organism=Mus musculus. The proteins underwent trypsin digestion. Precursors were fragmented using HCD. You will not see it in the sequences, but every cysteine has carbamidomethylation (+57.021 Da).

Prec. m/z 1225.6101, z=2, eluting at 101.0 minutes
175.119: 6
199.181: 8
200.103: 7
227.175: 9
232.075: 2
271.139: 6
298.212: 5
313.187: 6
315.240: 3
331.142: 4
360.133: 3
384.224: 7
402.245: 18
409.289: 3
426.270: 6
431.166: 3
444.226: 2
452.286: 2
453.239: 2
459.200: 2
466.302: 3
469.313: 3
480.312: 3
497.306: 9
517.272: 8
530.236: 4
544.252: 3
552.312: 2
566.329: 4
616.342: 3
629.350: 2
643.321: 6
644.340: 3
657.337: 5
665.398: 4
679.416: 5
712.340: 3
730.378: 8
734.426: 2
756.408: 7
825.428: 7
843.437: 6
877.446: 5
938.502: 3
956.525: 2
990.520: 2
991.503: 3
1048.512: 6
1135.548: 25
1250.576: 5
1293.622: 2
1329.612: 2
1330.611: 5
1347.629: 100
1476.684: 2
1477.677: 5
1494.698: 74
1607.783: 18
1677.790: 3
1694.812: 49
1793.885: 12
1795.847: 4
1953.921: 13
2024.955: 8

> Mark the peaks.
175.119: y1 +R
402.245: y3 +NI
517.272: y4 +D
616.342: y5 +V
730.378: y6 +N
877.446: y7 +F
991.503: y8 +N
1048.512: y9 +G
1135.548: y10 +S
1250.576: y11 +D
1347.629: y12 +P
1494.698: y13 +F
1607.783: y14 +I
1694.812: y15 +S
1793.885: y16 +V
1953.921: y17 +C
2024.955: y18 +A
227.175: b2 +LI
298.212: b3 +A
426.270: b4 +Q
497.306: b5 +A
657.337: b6 +C
756.408: b7 +V
843.437: b8 +S
956.525: b9 +I
1329.612: y12-18
1330.611: y12-17
1476.684: y13-18
1477.677: y13-17
1677.790: y15-17
825.428: b8-18
938.502: b9-18
199.181: a2
469.313: a5
200.103: internal-AQ
232.075: internal-AC
271.139: internal-AQA
313.187: internal-IAQ
331.142: internal-ACV
360.133: internal-QAC
384.224: internal-IAQA
459.200: internal-QACV

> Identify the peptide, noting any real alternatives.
{"LIAQACVSIFPDSGNFNVDNIR": "99%"}

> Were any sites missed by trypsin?
None.